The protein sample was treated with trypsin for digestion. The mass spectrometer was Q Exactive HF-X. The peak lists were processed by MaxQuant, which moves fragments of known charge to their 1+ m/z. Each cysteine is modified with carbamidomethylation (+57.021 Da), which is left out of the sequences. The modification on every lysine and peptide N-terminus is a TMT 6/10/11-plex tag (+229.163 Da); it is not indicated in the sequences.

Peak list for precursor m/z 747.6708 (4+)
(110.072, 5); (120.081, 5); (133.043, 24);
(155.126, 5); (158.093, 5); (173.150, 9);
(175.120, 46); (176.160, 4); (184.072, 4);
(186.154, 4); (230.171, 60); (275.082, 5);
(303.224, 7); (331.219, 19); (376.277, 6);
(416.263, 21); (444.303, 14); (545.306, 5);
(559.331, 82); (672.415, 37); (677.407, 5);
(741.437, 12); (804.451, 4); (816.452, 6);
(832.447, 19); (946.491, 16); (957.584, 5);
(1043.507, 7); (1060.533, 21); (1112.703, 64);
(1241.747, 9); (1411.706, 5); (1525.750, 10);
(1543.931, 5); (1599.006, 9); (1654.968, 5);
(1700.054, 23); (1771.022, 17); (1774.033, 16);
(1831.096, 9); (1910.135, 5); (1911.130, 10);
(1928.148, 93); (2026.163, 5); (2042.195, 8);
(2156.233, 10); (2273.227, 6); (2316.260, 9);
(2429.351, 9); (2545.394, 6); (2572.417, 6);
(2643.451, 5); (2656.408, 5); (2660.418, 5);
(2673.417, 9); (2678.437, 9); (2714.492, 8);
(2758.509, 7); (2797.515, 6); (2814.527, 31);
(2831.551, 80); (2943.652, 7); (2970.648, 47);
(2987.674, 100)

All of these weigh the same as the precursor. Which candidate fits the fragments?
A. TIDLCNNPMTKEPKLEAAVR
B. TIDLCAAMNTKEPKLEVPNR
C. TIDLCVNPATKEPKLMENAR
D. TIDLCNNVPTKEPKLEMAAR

The answer is A. The counts of b and y ions that match are 23 for A, 9 for B, 9 for C and 13 for D.

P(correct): 99%
Ion assignments: {"2987.674": "p", "1928.148": "y13", "559.331": "b3", "1112.703": "y8", "230.171": "intact tag", "175.120": "y1", "672.415": "b4", "133.043": "immonium C(cam)", "1700.054": "y11", "416.263": "y4", "1060.533": "b7", "331.219": "b1", "832.447": "b5", "946.491": "b6", "444.303": "b2", "2156.233": "y15", "1911.130": "y13-NH3", "1831.096": "y12", "2429.351": "y17", "2316.260": "y16", "1599.006": "y10", "1241.747": "y9", "2714.492": "b18", "2042.195": "y14", "1043.507": "b7-NH3", "303.224": "a1", "2572.417": "b16", "816.452": "int PMTKE", "2643.451": "b17", "158.093": "y1-NH3", "545.306": "y5", "275.082": "int CN", "1910.135": "y13-H2O", "804.451": "a5"}